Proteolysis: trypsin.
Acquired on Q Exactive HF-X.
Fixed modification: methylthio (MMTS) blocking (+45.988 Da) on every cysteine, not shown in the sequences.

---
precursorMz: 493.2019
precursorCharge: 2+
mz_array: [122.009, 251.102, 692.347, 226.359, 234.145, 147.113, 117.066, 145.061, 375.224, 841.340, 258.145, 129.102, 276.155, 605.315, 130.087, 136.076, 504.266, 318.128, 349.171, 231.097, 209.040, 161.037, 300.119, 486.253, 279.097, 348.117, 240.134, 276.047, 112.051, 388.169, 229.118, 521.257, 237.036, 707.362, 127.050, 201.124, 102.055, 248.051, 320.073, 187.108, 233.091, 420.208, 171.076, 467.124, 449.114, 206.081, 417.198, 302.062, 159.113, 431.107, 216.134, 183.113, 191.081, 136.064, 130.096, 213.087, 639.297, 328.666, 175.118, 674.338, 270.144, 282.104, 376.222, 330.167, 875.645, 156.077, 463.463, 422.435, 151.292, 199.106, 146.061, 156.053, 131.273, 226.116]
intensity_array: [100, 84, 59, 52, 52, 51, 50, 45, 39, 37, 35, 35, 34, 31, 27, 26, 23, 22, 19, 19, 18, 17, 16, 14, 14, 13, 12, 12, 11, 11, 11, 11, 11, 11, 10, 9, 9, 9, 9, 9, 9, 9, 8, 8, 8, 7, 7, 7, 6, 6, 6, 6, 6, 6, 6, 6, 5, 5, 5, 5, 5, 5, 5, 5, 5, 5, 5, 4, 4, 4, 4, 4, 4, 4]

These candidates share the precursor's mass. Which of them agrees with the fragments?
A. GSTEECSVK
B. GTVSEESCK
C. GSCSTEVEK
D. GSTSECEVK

GSCSTEVEK, listed as C. Count of matched b and y ions: 3 for A, 2 for B, 8 for C and 4 for D.

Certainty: near certain
Assignments: immonium E (102.055), a2+ (117.066), b2-H2O+ (127.050), y1-H2O+ (129.102), y1-NH3+ (130.087), b2+ (145.061), y1+ (147.113), y2-H2O+ (258.145), b3-H2O+ (276.047), y2+ (276.155), int. STE-H2O (300.119), int. STE (318.128), int. TEV (330.167), y3+ (375.224), int. STEV (417.198), int. CSTE (467.124), y4-H2O+ (486.253), y4+ (504.266), y5+ (605.315), y6-H2O+ (674.338), y6+ (692.347), y7+ (841.340)